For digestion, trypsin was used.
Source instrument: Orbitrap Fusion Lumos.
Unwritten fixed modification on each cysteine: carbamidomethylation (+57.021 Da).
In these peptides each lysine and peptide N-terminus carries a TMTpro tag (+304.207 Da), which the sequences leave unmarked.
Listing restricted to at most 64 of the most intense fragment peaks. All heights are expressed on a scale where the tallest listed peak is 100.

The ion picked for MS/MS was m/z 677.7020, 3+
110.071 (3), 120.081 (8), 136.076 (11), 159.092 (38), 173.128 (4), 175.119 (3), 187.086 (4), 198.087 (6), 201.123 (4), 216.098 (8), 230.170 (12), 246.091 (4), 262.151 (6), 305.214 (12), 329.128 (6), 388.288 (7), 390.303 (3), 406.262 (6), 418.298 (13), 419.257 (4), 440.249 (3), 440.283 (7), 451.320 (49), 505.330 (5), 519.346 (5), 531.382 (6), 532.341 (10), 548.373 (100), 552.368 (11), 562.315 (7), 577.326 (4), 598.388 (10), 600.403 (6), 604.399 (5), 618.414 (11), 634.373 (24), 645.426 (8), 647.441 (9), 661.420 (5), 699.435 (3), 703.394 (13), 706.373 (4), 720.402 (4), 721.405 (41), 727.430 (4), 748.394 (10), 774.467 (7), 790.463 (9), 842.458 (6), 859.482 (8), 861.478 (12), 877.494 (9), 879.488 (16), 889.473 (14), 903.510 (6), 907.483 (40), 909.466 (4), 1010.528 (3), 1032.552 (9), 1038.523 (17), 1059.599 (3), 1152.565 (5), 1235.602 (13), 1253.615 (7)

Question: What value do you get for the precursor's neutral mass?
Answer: 2030.084 Da. Working: subtract the proton mass 1.00728 from the m/z, then multiply by 3.

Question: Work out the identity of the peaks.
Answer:
immonium W: 159.092
int(NT-18): 198.087
int(NT): 216.098
int(MN): 246.091
tag ion: 305.214
b1: 406.262
y1: 451.320
b2: 519.346
y2: 548.373
b3: 634.373
y3: 647.441
b4-18: 703.394
b4: 721.405
a5: 879.488
b5-18: 889.473
b5: 907.483
a6: 1010.528
b6: 1038.523
b7: 1152.565
b8-18: 1235.602
b8: 1253.615

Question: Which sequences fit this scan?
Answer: TIDSWMNTMVPK
Chance of being right: 99%
Next best: n/a
Probable co-eluting peptide: LSVGESISLDEFK (3+, m/z 678.05): b2 505.330, y2 598.388, b3 604.399, b4 661.420, y3 727.430, b5 790.463, y4 842.458, b6 877.494